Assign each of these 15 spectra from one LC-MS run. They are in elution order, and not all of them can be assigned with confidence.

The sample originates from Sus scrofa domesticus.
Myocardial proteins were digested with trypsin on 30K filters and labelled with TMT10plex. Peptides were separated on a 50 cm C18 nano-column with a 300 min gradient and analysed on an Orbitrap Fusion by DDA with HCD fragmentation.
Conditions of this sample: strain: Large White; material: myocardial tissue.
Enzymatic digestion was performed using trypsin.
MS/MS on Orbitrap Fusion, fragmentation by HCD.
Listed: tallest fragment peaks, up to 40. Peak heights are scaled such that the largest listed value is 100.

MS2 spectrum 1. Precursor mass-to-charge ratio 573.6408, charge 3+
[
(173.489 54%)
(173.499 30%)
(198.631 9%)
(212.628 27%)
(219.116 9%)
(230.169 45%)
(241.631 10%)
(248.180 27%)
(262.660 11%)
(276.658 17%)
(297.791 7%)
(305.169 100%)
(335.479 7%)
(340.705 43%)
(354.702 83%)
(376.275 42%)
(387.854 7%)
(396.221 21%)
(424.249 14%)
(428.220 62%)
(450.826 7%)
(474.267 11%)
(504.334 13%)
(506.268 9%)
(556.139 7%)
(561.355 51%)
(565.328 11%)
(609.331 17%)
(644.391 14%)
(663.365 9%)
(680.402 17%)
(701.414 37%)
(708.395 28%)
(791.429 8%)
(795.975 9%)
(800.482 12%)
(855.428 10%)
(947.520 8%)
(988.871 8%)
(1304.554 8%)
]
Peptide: unknown
Precursor neutral mass: 1717.901 Da

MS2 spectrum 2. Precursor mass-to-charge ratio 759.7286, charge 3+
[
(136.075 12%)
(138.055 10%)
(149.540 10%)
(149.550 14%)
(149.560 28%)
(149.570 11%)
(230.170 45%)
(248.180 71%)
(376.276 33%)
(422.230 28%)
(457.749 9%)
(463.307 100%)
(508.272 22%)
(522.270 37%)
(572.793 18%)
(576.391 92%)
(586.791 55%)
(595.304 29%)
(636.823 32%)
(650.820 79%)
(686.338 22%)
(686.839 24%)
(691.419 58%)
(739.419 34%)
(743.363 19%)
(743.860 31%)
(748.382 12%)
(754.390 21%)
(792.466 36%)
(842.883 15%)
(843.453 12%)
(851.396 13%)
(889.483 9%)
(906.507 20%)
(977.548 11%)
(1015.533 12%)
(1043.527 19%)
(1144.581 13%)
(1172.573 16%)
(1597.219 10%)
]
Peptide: (+229.16)-RQAEEAEEQANTN(+0.98)LSK(+229.16) - firm
Molecular formula: C88[13C]8H159N25[15N]2O36 | Precursor neutral mass: 2276.164 Da
Interpreted peaks:
- y1, 376.28
- y2, 463.31
- y3, 576.39
- y4, 691.42
- y5, 792.47
- y6, 906.51
- y7, 977.55
- b5, 843.45
- b5 2+, 422.23
- b6 2+, 457.75
- b7, 1043.53
- b7 2+, 522.27
- b8, 1172.57
- b8 2+, 586.79
- b9 2+, 650.82
- b10 2+, 686.34
- b11 2+, 743.36
- b13 2+, 851.40
- y6-NH3, 889.48
- b13-NH3 2+, 842.88
- a7, 1015.53
- a8, 1144.58
- whole tag, 230.17
- b10 2+ isotope, 686.84
- b11 2+ isotope, 743.86

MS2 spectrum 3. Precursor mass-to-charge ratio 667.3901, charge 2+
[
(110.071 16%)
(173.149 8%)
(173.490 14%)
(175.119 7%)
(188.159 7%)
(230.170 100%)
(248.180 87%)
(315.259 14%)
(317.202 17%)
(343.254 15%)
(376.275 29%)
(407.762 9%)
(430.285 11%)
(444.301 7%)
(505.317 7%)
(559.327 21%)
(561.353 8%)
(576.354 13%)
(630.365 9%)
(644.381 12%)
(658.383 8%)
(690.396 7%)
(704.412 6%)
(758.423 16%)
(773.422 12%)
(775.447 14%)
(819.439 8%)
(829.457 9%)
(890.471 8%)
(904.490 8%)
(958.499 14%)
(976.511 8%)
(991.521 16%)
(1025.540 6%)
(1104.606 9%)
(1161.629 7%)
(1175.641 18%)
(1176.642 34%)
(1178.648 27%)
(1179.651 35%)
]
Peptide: unassigned
Precursor neutral mass: 1332.766 Da

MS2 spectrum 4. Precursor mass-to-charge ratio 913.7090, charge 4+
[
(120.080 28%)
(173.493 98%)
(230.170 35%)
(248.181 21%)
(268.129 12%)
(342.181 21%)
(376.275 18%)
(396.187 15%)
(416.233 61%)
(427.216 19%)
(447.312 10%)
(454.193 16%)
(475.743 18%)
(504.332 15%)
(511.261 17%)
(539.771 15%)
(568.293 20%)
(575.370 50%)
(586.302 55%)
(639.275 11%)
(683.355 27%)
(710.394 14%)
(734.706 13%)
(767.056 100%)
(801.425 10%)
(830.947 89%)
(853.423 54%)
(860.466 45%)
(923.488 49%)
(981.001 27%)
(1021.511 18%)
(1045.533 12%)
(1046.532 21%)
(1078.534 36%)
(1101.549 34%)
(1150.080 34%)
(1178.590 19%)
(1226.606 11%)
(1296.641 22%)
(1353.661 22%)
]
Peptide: (+229.16)-GEP(+15.99)GPP(+15.99)GPAGFAGP(+15.99)P(+15.99)GADGQP(+15.99)GAK(+229.16)GEP(+15.99)GDAGAK(+229.16) - tentative
Precursor neutral mass: 3650.807 Da
Interpreted peaks:
- y1, 376.28
- y2, 447.31
- y3, 504.33
- y4, 575.37
- y7, 860.47
- y9, 1046.53
- y20 2+, 1150.08
- y20 3+, 767.06
- y21 2+, 1178.59
- b2, 416.23
- b4, 586.30
- b5, 683.36
- b7, 853.42
- b9, 1021.51
- b10, 1078.53
- b12, 1296.64
- b13, 1353.66
- b4-H2O, 568.29
- internal P(+15.99)GP, 268.13
- internal P(+15.99)GPAG, 396.19
- imm. F, 120.08
- whole tag, 230.17

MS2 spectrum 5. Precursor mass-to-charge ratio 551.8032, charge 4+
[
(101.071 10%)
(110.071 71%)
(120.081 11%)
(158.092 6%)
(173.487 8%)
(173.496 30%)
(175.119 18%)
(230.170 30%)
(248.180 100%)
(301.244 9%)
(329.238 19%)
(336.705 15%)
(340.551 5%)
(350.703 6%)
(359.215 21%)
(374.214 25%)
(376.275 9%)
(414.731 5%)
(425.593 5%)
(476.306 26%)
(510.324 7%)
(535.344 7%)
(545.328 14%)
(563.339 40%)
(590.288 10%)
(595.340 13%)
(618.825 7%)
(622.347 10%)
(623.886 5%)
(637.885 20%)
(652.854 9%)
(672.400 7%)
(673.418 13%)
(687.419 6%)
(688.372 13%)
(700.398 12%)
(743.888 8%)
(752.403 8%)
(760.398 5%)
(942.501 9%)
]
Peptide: (+229.16)-EDLIQLLSIM(+15.99)EGELQAR with an M+1 precursor - speculative; or (+229.16)-FTVSTAVGSRQRGEHSVR with an M+1 precursor - speculative
More than one sequence is compatible with the scan.
Precursor neutral mass: 2203.184 Da (M+1 peak)
Interpreted peaks (top candidate):
- y1, 175.12
- y3, 374.21
- y12 2+, 688.37
- y13 2+, 752.40
- b1, 359.22
- b4, 700.40
- y1-NH3, 158.09
- y13-NH3 2+, 743.89
- imm. Q, 101.07
- whole tag, 230.17

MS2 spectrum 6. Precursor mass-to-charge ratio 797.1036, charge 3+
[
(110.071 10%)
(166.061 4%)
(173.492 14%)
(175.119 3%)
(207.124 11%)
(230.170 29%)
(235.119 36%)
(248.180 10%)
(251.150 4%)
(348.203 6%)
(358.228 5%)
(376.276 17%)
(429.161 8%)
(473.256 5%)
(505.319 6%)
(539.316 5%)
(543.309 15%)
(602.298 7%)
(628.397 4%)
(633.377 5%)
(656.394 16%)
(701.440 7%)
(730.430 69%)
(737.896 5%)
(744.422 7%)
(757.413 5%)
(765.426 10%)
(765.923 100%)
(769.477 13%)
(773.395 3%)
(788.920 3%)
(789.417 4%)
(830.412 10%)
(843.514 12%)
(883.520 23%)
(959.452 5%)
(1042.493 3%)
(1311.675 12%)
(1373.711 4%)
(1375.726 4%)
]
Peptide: (+229.16)-QGQIINPSEDPHLPQEK(+229.16) with an M+1 precursor - firm
Molecular formula: C99[13C]8H172N26[15N]2O33 | Precursor neutral mass: 2388.289 Da (M+1 peak)
Interpreted peaks:
- y1, 376.28
- y2, 505.32
- y3, 633.38
- y4, 730.43
- y5, 843.51
- y7 2+, 539.32
- b1, 358.23
- b3, 543.31
- b4, 656.39
- b5, 769.48
- b6, 883.52
- b10, 1311.68
- b12 2+, 773.40
- a4, 628.40
- internal PH-CO, 207.12
- internal PH, 235.12
- internal HL, 251.15
- internal PHL, 348.20
- internal PSED, 429.16
- imm. H, 110.07
- whole tag, 230.17

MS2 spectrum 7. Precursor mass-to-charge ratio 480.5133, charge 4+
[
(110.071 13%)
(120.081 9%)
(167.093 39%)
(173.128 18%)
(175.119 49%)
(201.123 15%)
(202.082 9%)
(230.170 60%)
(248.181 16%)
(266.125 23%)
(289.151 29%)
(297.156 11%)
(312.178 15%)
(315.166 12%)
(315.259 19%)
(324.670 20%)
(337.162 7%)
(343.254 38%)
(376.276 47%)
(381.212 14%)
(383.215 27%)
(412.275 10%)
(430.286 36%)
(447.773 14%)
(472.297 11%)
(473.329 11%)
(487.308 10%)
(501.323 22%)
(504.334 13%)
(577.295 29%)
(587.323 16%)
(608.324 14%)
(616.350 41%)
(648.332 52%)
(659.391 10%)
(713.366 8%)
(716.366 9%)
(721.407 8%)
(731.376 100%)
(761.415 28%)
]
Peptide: (+229.16)-LSADDLNSLIAH(+57.02)AHR - good
Molecular formula: C79[13C]4H136N25[15N]O26 | Precursor neutral mass: 1918.024 Da
Interpreted peaks:
- y1, 175.12
- y2, 312.18
- y3, 383.22
- y4, 577.30
- y4 2+, 289.15
- y5, 648.33
- y5 2+, 324.67
- y6, 761.42
- y6 2+, 381.21
- b1, 343.25
- b2, 430.29
- b3, 501.32
- b4, 616.35
- b5, 731.38
- b2-H2O, 412.28
- b5-H2O, 713.37
- a1, 315.26
- a3, 473.33
- internal SL-CO, 173.13
- internal SL, 201.12
- internal NS, 202.08
- internal AH(+57.02), 266.13
- internal LNS-H2O, 297.16
- internal LNS, 315.17
- internal AH(+57.02)A, 337.16
- imm. H, 110.07
- whole tag, 230.17

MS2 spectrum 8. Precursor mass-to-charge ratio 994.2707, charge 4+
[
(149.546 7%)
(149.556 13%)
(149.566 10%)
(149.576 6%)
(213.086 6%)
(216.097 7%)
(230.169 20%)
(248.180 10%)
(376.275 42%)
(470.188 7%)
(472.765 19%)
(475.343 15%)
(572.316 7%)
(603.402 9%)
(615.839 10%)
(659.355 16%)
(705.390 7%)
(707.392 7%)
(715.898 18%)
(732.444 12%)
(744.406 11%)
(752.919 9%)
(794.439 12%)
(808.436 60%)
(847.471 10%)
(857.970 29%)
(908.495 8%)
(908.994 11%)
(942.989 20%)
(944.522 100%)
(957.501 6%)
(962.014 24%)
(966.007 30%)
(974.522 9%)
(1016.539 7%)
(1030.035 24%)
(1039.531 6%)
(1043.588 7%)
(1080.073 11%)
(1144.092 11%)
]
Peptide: (+229.16)-QK(+229.16)QEEESLGQVTDQVEVNTQNSVPDEQVK(+229.16) with an M+1 precursor - good
Molecular formula: C159[13C]12H281N42[15N]3O62 | Precursor neutral mass: 3973.054 Da (M+1 peak)
Interpreted peaks:
- y1, 376.28
- y2, 475.34
- y3, 603.40
- y4, 732.44
- y5, 847.47
- y6, 944.52
- y6 2+, 472.77
- y7, 1043.59
- b6 2+, 615.84
- b7 2+, 659.36
- b8 2+, 715.90
- b9 2+, 744.41
- b10 2+, 808.44
- b11 2+, 857.97
- b12 2+, 908.50
- b13 2+, 966.01
- b14 2+, 1030.04
- b16 2+, 1144.09
- b13-NH3 2+, 957.50
- internal PD, 213.09
- internal NT, 216.10
- internal PDEQ, 470.19
- whole tag, 230.17
- b12 2+ isotope, 908.99

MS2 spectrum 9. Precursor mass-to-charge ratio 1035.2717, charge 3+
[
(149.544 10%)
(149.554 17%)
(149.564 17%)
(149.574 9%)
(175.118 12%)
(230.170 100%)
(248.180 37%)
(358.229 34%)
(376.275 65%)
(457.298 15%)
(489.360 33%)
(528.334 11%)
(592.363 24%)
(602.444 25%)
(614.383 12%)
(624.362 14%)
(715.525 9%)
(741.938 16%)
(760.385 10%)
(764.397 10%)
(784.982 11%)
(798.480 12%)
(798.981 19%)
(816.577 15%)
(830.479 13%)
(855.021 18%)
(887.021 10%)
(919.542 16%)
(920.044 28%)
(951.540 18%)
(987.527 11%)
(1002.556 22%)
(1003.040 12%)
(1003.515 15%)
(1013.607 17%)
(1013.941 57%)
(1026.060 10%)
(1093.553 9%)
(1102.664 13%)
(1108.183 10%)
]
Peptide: (+229.16)-QVANM(+15.99)TK(+229.16)PTTIIEVNGDTIIIK(+229.16) with an M+1 precursor - firm
Molecular formula: C129[13C]12H243N30[15N]3O41S | Protein's organism: Sus scrofa | Precursor neutral mass: 3102.793 Da (M+1 peak)
Interpreted peaks:
- y1, 376.28
- y2, 489.36
- y3, 602.44
- y4, 715.53
- y5, 816.58
- y8, 1102.66
- b1, 358.23
- b2, 457.30
- b3, 528.33
- b7 2+, 624.36
- b11 2+, 830.48
- b12 2+, 887.02
- b13 2+, 951.54
- y9-H2O 2+, 592.36
- y15-H2O 2+, 919.54
- y15-NH3 2+, 920.04
- p-CH4SO 3+, 1013.61
- whole tag, 230.17
- p-CH4SO 3+ isotope, 1013.94

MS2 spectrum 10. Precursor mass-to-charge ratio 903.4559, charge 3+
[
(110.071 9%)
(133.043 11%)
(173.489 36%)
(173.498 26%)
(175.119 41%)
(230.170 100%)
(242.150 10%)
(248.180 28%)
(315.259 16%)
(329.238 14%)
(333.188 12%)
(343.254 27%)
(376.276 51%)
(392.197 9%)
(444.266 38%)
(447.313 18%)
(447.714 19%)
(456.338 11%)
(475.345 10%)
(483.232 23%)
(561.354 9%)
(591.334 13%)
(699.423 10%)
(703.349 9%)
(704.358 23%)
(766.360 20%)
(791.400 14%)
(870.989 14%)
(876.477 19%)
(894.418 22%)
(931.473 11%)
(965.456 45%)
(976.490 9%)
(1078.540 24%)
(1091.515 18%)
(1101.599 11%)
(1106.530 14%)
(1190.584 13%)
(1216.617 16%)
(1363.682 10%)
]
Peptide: (+229.16)-Q(-17.03)FYDQALQQAIVDDDANNAK(+229.16) - tentative; or (+229.16)-QFYDQ(-17.03)ALQQAIVDDDANNAK(+229.16) - speculative
The peaks do not settle the modification site.
Precursor neutral mass: 2707.346 Da
Interpreted peaks (top candidate):
- y1, 376.28
- y2, 447.31
- y3, 561.35
- y7, 976.49
- y8, 1091.52
- y9, 1190.58
- b4, 766.36
- b5, 894.42
- b6, 965.46
- b7, 1078.54
- whole tag, 230.17

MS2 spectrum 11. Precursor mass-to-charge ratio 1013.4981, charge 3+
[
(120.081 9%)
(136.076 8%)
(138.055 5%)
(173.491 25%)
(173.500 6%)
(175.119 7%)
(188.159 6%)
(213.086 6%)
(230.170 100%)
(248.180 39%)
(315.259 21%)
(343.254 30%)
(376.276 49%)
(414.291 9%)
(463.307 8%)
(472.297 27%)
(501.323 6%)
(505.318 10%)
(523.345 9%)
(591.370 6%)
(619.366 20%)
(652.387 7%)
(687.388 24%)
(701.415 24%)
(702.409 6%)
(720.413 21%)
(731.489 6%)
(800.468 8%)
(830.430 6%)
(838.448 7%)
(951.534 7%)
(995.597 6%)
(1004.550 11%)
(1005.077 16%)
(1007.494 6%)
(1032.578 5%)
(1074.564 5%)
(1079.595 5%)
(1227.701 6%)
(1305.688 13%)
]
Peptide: (+229.16)-GNSSESIEAIRDYEEEFFQNSK(+229.16) with an M+1 precursor - tentative
Precursor neutral mass: 3037.472 Da (M+1 peak)
Interpreted peaks:
- y1, 376.28
- y2, 463.31
- y4-H2O, 687.39
- p-NH3 3+, 1007.49
- imm. F, 120.08
- imm. Y, 136.08
- whole tag, 230.17

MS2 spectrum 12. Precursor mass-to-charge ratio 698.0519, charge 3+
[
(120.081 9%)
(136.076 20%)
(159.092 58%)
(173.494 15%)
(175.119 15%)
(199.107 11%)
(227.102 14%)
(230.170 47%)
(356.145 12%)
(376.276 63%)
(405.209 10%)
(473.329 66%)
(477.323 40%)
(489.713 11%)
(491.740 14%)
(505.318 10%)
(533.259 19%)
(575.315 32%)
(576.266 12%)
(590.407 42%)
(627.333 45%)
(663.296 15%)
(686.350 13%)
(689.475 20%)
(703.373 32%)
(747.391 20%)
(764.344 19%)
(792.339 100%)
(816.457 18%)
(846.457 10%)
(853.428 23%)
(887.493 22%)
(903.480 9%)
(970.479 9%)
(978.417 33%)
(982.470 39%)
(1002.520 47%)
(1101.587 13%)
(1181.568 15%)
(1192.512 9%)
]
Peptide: (+229.16)-GMN(+0.98)TLVGYDLVPEPK(+229.16) - good
Molecular formula: C89[13C]8H156N18[15N]2O28S | Protein's organism: Sus scrofa | Precursor neutral mass: 2091.134 Da
Interpreted peaks:
- y1, 376.28
- y2, 473.33
- b3, 533.26
- b5, 747.39
- b6, 846.46
- b7, 903.48
- b9, 1181.57
- imm. Y, 136.08
- whole tag, 230.17

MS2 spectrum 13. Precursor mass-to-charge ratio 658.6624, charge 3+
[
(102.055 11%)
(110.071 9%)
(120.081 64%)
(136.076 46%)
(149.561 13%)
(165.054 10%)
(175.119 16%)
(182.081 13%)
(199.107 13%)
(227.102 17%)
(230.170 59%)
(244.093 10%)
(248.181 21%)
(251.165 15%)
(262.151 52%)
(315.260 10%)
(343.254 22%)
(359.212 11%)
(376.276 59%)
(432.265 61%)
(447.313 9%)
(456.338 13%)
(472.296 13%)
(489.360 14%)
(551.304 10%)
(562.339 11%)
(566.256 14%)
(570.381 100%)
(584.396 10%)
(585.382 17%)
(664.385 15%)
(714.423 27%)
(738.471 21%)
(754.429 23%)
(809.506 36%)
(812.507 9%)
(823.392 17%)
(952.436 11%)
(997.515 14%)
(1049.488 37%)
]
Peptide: (+229.16)-TTPPQQDVDGTYFLY - fair
Precursor neutral mass: 1972.965 Da
Interpreted peaks:
- y1, 182.08
- b2, 432.27
- b5, 754.43
- b7, 997.52
- internal PPQQD, 566.26
- imm. F, 120.08
- imm. Y, 136.08
- whole tag, 230.17

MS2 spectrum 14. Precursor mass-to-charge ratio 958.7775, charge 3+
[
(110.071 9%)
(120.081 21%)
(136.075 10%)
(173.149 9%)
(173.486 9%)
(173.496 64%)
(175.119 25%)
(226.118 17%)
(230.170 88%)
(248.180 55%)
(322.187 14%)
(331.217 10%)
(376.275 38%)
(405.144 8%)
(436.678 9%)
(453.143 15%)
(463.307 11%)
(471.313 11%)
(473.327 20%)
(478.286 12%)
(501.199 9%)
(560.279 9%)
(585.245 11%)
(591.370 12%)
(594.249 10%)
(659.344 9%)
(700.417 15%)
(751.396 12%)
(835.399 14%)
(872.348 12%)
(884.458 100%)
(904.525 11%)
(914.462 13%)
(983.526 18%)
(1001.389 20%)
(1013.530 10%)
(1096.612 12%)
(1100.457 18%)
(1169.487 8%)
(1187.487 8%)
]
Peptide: (+229.16)-YC(+57.02)M(+15.99)GDEVSMADLC(+57.02)LVPQVANAER with an M+1 precursor - good
Molecular formula: C116[13C]4H194N31[15N]O41S4 | Precursor neutral mass: 2873.311 Da (M+1 peak)
Interpreted peaks:
- y1, 175.12
- y5, 560.28
- y6, 659.34
- y8, 884.46
- y9, 983.53
- y10, 1096.61
- b5, 872.35
- b6, 1001.39
- b7, 1100.46
- b8, 1187.49
- y15-NH3 2+, 835.40
- b8-H2O, 1169.49
- internal SMAD, 405.14
- imm. Y, 136.08
- whole tag, 230.17

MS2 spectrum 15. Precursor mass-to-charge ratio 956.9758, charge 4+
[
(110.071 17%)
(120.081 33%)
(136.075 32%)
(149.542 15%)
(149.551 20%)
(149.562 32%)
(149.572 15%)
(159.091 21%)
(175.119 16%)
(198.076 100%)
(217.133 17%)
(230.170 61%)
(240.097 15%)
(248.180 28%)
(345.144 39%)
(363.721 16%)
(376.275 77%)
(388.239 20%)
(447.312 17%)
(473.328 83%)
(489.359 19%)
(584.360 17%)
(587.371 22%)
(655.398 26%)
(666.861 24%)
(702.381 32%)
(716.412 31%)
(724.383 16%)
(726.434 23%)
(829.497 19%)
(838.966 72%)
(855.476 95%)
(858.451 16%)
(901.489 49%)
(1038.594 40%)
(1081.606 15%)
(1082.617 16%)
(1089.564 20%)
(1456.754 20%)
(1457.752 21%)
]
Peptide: (+229.16)-SAPVAAEPFLSGTSSNYVEEM(+15.99)YYAWLENPK(+229.16) - fair; or (+229.16)-SAPVAAEP(+15.99)FLSGTSSNYVEEMYYAWLENPK(+229.16) - speculative
The peaks do not settle the modification site.
Precursor neutral mass: 3823.874 Da
Interpreted peaks (top candidate):
- y1, 376.28
- y2, 473.33
- y3, 587.37
- y4, 716.41
- y5, 829.50
- b2, 388.24
- b4, 584.36
- b5, 655.40
- b6, 726.43
- b7, 855.48
- imm. F, 120.08
- imm. Y, 136.08
- imm. W, 159.09
- whole tag, 230.17